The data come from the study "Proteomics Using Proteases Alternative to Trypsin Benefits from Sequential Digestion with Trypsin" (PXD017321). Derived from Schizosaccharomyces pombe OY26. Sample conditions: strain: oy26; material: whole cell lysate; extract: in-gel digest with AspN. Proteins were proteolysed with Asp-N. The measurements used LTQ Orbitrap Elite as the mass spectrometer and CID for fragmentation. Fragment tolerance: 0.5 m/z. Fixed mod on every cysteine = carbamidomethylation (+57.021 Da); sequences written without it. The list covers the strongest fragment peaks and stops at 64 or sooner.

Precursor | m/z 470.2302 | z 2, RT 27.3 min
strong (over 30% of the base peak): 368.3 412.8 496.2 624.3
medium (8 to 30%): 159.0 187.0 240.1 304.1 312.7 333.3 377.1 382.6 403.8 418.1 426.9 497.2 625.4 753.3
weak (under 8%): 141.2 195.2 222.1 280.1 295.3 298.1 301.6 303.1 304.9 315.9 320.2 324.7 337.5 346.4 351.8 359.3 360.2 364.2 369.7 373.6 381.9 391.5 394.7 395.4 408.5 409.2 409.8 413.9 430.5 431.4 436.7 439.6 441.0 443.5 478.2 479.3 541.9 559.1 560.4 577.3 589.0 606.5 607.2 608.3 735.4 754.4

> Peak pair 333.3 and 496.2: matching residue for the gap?
The match is tyrosine (Y): gap 162.9, residue mass 163.1.

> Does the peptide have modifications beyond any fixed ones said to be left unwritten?
No, none to report.

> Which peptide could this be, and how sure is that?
{"DAEKYRAS": "99%"}

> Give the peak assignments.
159.0 a2 or y2-H2O, 187.0 b2, 298.1 b3-H2O, 312.7 y5 2+, 333.3 y3, 368.3 y6-H2O 2+, 377.1 y6 2+, 403.8 y7-H2O 2+, 412.8 y7 2+, 478.2 y4-H2O, 496.2 y4, 497.2 y4 isotope, 624.3 y5, 625.4 y5 isotope, 753.3 y6, 754.4 y6 isotope

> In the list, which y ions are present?
y3, y4, y5, y6 and y7.

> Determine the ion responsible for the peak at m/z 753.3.
What appears at m/z 753.3 is y6, namely the last 6 residues (EKYRAS), charge 1+.